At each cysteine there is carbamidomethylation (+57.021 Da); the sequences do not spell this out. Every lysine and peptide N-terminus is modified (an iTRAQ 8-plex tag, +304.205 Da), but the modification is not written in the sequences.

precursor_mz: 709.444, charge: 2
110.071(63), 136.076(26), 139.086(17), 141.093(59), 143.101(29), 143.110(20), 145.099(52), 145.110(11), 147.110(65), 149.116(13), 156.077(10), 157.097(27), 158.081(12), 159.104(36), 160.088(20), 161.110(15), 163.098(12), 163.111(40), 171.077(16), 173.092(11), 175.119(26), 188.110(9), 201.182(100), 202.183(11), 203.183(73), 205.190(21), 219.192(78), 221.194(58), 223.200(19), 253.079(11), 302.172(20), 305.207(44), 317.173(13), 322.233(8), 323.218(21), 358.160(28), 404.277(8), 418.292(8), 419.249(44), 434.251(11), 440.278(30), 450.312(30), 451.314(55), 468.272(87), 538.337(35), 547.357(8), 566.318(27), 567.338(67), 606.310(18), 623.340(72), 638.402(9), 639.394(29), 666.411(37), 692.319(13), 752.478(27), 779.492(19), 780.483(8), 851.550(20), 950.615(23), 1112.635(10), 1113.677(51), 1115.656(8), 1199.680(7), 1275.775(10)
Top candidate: YVVLTSK, very strong
PTMs: only the fixed ones
Backbone bonds with an ion: 6 of 6
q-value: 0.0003
Neutral mass: 1416.873 Da
Order not shown by the fragments: none
Fragment annotation:
110.071(63) <?>, 136.076(26) <Imm-Y>, 139.086(17) <?>, 141.093(59) <?>, 143.101(29) <?>, 143.110(20) <?>, 145.099(52) <?>, 145.110(11) <?>, 147.110(65) <?>, 149.116(13) <?>, 156.077(10) <?>, 157.097(27) <?>, 158.081(12) <?>, 159.104(36) <?>, 160.088(20) <?>, 161.110(15) <?>, 163.098(12) <?>, 163.111(40) <?>, 171.077(16) <?>, 173.092(11) <?>, 175.119(26) <?>, 188.110(9) <?>, 201.182(100) <?>, 202.183(11) <?>, 203.183(73) <?>, 205.190(21) <?>, 219.192(78) <?>, 221.194(58) <?>, 223.200(19) <?>, 253.079(11) <?>, 302.172(20) <internal LTS>, 305.207(44) <?>, 317.173(13) <?>, 322.233(8) <?>, 323.218(21) <?>, 358.160(28) <?>, 404.277(8) <?>, 418.292(8) <?>, 419.249(44) <?>, 434.251(11) <?>, 440.278(30) <a1>, 450.312(30) <?>, 451.314(55) <y1>, 468.272(87) <b1>, 538.337(35) <y2>, 547.357(8) <?>, 566.318(27) <?>, 567.338(67) <b2>, 606.310(18) <?>, 623.340(72) <?>, 638.402(9) <a3>, 639.394(29) <y3>, 666.411(37) <b3>, 692.319(13) <?>, 752.478(27) <y4>, 779.492(19) <b4>, 780.483(8) <?>, 851.550(20) <y5>, 950.615(23) <y6>, 1112.635(10) <?>, 1113.677(51) <?>, 1115.656(8) <?>, 1199.680(7) <?>, 1275.775(10) <?>

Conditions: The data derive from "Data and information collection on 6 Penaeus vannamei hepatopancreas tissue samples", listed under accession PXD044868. The sample is from Penaeus vannamei. Recorded for this sample: material: hepatopancreas; treatment: white spot syndrome virus infection; time: 12 h post infection. The digestion used trypsin. Instrument: Q Exactive HF.